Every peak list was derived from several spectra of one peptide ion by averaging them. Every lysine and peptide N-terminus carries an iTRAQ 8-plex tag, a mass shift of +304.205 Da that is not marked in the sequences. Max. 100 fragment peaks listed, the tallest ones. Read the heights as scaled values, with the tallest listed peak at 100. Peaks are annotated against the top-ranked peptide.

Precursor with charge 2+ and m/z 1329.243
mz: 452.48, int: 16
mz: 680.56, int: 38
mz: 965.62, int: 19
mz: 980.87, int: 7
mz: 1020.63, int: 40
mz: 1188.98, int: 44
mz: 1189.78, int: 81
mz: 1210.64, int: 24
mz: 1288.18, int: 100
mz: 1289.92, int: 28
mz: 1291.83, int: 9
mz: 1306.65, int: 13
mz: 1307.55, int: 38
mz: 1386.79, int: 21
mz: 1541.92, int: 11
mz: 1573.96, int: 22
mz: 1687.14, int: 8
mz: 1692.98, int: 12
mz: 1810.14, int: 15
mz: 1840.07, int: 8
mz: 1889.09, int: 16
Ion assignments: 452.48 b1, 680.56 y3, 965.62 y6, 980.87 b16-H2O²⁺, 1020.63 b7, 1189.78 y8, 1692.98 b13, 1889.09 b15-H2O
Call: FGIVEGLM[+15.9949]TTVHSITATQK (good)
Mods: oxidation on M8; Chemical formula: C104[13C]14H197N29[15N]2O35S; Calculated monoisotopic mass: 2656.4719 Da; Explained intensity: 40%; Cleavages seen: 5 of 18

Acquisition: Sample from Arabidopsis thaliana. The data were collected using CID fragmentation. Fragments were measured at unit resolution, so match them within 0.5 m/z.